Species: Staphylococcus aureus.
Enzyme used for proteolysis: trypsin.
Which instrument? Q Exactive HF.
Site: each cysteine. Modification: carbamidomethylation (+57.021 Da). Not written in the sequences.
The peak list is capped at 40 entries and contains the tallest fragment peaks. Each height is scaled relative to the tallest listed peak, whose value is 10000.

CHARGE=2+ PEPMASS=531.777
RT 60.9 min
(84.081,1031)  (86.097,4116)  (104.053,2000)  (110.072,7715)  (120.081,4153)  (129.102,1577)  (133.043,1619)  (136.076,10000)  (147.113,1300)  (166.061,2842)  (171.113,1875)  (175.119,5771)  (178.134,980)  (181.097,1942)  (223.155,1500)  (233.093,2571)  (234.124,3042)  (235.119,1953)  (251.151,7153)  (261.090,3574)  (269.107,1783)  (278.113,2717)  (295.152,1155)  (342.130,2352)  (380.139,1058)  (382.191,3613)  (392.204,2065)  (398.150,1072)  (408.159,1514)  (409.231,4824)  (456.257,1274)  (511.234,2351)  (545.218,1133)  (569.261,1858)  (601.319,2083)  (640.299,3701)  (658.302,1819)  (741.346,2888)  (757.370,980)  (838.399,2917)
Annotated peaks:
  84.081 imm. K-17
  86.097 imm. L/I
  129.102 y1-18
  136.076 imm. Y
  147.113 y1
  261.090 b2-17
  278.113 b2
  342.130 internal-PDE
  601.319 y5
Top hit: YNIAPDELK
Estimated probability: 0.90
Calculated mass: 1061.5393 Da; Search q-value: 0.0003; Order taken from the database: Y1-N2, I3-A4, P5-L8